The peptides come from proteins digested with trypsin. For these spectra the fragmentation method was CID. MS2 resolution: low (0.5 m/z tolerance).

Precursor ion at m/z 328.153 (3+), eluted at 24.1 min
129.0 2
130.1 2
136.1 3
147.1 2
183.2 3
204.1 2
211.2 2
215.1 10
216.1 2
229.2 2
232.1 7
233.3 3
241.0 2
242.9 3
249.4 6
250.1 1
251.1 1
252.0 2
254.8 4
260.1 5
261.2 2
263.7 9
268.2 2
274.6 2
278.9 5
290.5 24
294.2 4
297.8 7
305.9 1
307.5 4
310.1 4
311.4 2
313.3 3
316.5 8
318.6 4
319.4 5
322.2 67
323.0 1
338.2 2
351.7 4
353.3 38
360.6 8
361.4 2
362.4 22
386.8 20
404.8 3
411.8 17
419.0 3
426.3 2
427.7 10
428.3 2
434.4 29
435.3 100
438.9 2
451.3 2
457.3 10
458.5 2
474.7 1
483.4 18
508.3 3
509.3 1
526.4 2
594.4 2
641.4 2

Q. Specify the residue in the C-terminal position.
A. K, lysine.

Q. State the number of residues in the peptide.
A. It contains 7 residues.

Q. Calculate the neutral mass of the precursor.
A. Mass (neutral) 981.437 Da, computed as (m/z − 1.00728) × 3.

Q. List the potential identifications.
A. C(+57.02)VEHYFK
Reliability: 99%

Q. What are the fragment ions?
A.
| m/z | ion |
|---|---|
| 136.1 | immonium Y |
| 147.1 | y1 |
| 232.1 | a2 |
| 260.1 | b2 |
| 263.7 | b4^2 |
| 294.2 | y2 |
| 297.8 | y4^2 |
| 322.2 | parent-18^3 |
| 353.3 | y5-18^2 |
| 362.4 | y5^2 |
| 411.8 | y6^2 |
| 457.3 | y3 |
| 458.5 | y3 M+1 |
| 594.4 | y4 |